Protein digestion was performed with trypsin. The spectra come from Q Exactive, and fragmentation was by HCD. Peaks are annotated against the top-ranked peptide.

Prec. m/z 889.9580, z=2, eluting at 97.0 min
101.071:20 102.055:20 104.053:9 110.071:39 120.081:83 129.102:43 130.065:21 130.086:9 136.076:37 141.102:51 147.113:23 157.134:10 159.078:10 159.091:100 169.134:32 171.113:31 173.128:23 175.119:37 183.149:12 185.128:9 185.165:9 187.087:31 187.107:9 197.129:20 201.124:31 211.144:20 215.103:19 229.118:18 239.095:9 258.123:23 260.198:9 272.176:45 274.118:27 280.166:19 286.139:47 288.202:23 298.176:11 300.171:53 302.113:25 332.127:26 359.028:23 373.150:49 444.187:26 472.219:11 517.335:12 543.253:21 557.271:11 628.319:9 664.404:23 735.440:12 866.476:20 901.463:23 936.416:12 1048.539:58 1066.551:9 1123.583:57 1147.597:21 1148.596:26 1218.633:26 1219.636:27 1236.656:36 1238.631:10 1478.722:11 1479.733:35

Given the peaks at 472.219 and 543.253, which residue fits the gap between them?
The gap comes to 71.034. The residue that fits is alanine (A), residue mass 71.037.

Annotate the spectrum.
147.11 y1, 260.20 y2, 517.34 y5, 664.40 y6, 735.44 y7, 866.48 y8, 1066.55 y10, 1123.58 y11, 1236.66 y12, 171.11 b2, 286.14 b3, 472.22 b4, 543.25 b5, 129.10 y1-H2O, 130.09 y1-NH3, 1219.64 y12-NH3, 332.13 internal EAM, 373.15 internal ADW, 444.19 internal ADWA, 102.06 immonium E, 104.05 immonium M, 120.08 immonium F, 159.09 immonium W

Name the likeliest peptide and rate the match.
1. VADWALGEAMAFGSLLK: 0.99

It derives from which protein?
2-oxoglutarate dehydrogenase, mitochondrial (Ogdh1, A8JNU6), residues 643 to 659.

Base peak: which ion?
At m/z 159.091 the ion is immonium W, which denotes the immonium ion of tryptophan.

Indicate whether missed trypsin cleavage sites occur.
The peptide contains none.

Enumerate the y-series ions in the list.
y1, y2, y5, y6, y7, y8, y10, y11 and y12.